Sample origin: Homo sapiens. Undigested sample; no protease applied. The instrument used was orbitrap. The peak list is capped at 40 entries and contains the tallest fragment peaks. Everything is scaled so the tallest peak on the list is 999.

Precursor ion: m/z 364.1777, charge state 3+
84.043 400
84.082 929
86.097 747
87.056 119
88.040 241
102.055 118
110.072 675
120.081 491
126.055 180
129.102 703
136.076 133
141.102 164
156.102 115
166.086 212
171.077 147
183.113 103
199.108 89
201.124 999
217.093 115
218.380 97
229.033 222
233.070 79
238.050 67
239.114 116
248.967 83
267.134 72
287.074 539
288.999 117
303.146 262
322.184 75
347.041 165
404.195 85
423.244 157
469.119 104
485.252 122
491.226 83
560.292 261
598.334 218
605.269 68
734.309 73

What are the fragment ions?
y1 166.086
y2 303.146
y3 404.195
y4 491.226
y5 605.269
y6 734.309
a1 88.040
a2 201.124
int. TH 239.114
imm(K-NH3) 84.082
imm(L/I) 86.097
imm(N) 87.056
imm(E) 102.055
imm(H) 110.072
imm(F) 120.081

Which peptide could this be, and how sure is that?
DIKENSTHF (prob. 0.99)